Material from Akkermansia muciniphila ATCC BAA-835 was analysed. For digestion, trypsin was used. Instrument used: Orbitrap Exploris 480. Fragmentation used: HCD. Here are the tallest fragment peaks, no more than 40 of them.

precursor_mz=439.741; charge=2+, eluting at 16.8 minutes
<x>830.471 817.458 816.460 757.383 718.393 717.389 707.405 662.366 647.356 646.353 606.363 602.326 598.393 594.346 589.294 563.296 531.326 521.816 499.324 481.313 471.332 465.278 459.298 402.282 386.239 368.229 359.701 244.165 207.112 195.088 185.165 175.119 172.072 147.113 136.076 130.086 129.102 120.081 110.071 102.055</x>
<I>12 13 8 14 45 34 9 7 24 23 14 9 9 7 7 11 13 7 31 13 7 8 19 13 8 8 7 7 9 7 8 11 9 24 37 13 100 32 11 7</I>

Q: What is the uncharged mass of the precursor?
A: It comes to 877.467 Da, via (m/z − 1.00728) × 2.

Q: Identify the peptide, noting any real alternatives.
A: GNTFAQIK (99%)

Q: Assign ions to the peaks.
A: 147.113 -> y1 | 459.298 -> y4 | 606.363 -> y5 | 707.405 -> y6 | 172.072 -> b2 | 129.102 -> y1-18 | 130.086 -> y1-17 | 120.081 -> immonium F

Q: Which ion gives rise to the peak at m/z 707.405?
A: The peak at m/z 707.405 is assigned to y6, which represents the last 6 residues (TFAQIK), charge 1+.

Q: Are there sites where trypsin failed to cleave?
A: The peptide contains none.